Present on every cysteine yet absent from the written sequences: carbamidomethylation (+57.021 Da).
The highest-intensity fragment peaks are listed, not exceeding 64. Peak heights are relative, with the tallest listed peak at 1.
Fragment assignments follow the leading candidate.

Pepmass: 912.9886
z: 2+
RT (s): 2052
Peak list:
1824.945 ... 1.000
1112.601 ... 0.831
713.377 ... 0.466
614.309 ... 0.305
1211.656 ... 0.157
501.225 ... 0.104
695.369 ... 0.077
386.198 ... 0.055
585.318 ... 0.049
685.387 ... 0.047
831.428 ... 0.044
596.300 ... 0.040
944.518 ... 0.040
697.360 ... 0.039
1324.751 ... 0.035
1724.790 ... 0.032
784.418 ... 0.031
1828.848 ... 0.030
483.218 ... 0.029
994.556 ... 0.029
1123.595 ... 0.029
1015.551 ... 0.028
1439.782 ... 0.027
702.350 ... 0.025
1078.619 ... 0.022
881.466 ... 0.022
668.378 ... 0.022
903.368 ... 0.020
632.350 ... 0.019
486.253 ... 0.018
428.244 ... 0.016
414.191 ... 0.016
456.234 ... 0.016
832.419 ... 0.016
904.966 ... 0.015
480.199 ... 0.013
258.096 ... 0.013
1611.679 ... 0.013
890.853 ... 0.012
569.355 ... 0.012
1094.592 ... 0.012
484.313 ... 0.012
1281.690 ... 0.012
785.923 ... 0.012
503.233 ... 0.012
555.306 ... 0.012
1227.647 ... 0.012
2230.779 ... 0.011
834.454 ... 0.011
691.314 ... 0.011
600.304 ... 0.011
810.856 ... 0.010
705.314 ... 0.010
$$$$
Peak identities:
y7: 831.43
y8: 944.52
y9: 1015.55
y10: 1112.60
y11: 1211.66
y12: 1324.75
y13: 1439.78
y14^2: 784.42
b4: 386.20
b5: 501.23
b6: 614.31
b7: 713.38
b9: 881.47
b10: 994.56
b11: 1123.60
y10-H2O: 1094.59
b5-H2O: 483.22
b6-H2O: 596.30
b7-H2O: 695.37
a7: 685.39
Candidate: SAVQDIVPALEASQQLR
Confidence: firm, 99%
Also possible: none found
Mods: none
Molecular formula: C78H133N23O27
Theoretical neutral mass: 1823.9741 Da
Precursor mass error: -6.3 ppm
Matched intensity: 61%
Backbone bonds with an ion: 9 of 16
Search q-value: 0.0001
Species: Periconia digitata
Observed mass: 1823.963 Da
Order not shown by the fragments: S1-V3, A12-R17

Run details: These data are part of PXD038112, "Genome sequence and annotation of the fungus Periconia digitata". In terms of species, the sample is from Periconia digitata. Sample details: strain: Y3 (CNCM I-4278); material: mycelium. Protein digestion was performed with trypsin. The peptides were measured on timsTOF Pro.